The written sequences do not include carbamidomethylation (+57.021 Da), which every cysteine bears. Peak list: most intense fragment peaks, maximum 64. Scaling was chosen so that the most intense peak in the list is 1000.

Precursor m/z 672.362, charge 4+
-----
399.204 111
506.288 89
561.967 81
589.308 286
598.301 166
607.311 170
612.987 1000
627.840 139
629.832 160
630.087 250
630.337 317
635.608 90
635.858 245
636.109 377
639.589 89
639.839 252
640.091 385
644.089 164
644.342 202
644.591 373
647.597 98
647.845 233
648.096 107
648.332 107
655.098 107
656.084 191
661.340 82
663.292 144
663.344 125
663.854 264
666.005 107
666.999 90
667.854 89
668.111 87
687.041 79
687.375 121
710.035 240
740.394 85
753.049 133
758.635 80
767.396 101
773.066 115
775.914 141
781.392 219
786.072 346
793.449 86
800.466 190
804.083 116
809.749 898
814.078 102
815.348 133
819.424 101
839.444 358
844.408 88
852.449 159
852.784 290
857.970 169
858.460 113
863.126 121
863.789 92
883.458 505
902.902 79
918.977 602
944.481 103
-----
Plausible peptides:
#1 VAAKEESEKEAVQRKSLEDEVAKL [99%]
Mods: none; Calculated mass: 2685.4185 Da; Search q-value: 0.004; Source protein: Uncharacterized protein (CHLRE_11g482600v5, A0A2K3D8U2); Residues: 47-70; Measured neutral mass: 2685.419 Da; Order taken from the database: A3-K4, S7-E8, A11-K15, S16-D19
Peaks accounted for:
809.749	b_22+++
839.444	y_22+++
786.072	b_21+++
630.337	y_22++++ 13C2
852.784	b_23+++ 13C
630.087	y_22++++ 13C
635.858	y_11-NH3++
710.035	b_19+++
647.845	y_23++++ 13C
857.970	y_15++
629.832	y_22++++
852.449	b_23+++
753.049	b_20+++
687.375	y_18+++ 13C
863.126	y_23+++
773.066	y_20+++
648.096	y_23++++ 13C2
647.597	y_23++++
667.854	precursor-H2O++++
844.408	b_8
668.111	precursor-NH3++++
793.449	y_14++
561.967	b_15+++
687.041	y_18+++

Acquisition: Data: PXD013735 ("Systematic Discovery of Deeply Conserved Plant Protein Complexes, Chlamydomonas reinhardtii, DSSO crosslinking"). Origin (species): Chlamydomonas reinhardtii. Protein cleavage by chymotrypsin. The mass spectrometer used was Orbitrap Fusion Lumos, with CID as the fragmentation method.